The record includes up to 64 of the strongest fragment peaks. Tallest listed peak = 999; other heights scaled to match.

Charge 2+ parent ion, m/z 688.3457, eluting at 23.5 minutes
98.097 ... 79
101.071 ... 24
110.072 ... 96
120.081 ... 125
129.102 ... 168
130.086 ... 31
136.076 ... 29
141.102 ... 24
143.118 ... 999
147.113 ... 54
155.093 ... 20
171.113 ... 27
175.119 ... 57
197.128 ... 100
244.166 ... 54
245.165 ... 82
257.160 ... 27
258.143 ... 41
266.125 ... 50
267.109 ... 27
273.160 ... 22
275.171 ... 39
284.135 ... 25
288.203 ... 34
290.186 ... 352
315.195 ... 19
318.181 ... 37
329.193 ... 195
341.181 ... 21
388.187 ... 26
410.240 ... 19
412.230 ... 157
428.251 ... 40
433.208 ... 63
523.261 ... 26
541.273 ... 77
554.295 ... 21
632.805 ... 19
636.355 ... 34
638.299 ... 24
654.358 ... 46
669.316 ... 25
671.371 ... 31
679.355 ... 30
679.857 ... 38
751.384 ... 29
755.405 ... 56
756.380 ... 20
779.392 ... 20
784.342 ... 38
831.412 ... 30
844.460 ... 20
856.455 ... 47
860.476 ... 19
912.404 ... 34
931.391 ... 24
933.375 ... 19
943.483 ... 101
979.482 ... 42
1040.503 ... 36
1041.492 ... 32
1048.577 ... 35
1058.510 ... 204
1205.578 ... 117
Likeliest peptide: [Carbamidomethyl]-LFDSTTLEHQK
Probability correct: 0.85
Modifications: carbamidomethylation on the N-terminus
Molecular formula: C60H94N16O21
Monoisotopic mass: 1374.6779 Da
Explained intensity: 69%
Bond coverage: 10 of 10
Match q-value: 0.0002
Species: Homo sapiens
Measured neutral mass: 1374.677 Da
Order not fixed by the main ion series: none
Ions assigned: 101.07 (imm. Q) | 110.07 (imm. H) | 120.08 (imm. F) | 129.10 (y1-H2O) | 130.09 (y1-NH3) | 143.12 (a1) | 147.11 (y1) | 171.11 (b1) | 257.16 (y2-H2O) | 258.14 (y2-NH3) | 266.13 (internal HQ) | 267.11 (internal EH) | 275.17 (y2) | 290.19 (a2) | 318.18 (b2) | 412.23 (y3) | 433.21 (b3) | 523.26 (y4-H2O) | 541.27 (y4) | 654.36 (y5) | 755.41 (y6) | 856.46 (y7) | 943.48 (y8) | 1040.50 (y9-H2O) | 1041.49 (y9-NH3) | 1058.51 (y9) | 1205.58 (y10)

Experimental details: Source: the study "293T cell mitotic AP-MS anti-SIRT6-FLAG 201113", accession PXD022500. Sampled organism(s): Homo sapiens. For digestion, trypsin was used. Data were collected with HCD fragmentation on Q Exactive HF.